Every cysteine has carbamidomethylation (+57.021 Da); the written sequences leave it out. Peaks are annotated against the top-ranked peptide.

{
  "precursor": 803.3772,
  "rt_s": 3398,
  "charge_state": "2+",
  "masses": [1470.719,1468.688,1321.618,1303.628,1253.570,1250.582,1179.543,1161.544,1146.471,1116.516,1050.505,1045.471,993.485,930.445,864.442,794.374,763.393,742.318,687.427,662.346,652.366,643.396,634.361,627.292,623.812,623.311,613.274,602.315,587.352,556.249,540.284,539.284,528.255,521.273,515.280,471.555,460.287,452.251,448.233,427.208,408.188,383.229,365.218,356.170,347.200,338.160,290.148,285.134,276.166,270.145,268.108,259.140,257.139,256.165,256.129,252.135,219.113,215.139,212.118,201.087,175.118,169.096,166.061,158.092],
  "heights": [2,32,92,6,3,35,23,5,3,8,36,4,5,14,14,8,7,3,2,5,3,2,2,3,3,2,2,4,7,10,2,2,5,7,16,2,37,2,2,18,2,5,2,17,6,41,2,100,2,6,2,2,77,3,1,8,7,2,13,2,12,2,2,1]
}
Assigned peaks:
mz,ion
158.092,y1-NH3
175.118,y1
201.087,internal AE
219.113,internal FA
257.139,a2
259.140,y2-NH3
276.166,y2
285.134,b2
290.148,internal FAA
338.160,b3-H2O
347.200,y3
356.170,b3
427.208,b4
460.287,y4
528.255,a5
556.249,b5
613.274,b6
662.346,y6
742.318,b7
763.393,y7
794.374,precursor-H2O^2
864.442,y8
993.485,y9
1050.505,y10
1146.471,b11
1161.544,y11-H2O
1179.543,y11
1250.582,y12
1321.618,y13
1468.688,y14
Hits:
- HFAAEGETTSDLATR: 0.99
Modified residues: none; Elemental formula: C67H104N20O26; Monoisotopic mass: 1604.7431 Da; Precursor error: -2.0 ppm; Share of listed intensity explained: 81%; Cleavages seen: 13 of 14; Taxon: Ruegeria pomeroyi; Measured neutral mass: 1604.740 Da; Order taken from the database: S10-D11

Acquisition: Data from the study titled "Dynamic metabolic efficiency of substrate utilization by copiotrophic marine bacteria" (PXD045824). The study covers Alteromonas macleodii and Ruegeria pomeroyi DSS-3. Recorded for this sample: strain: DSS-3; material: cells; medium: acetate. Enzyme used for proteolysis: trypsin. Which instrument? Orbitrap Fusion.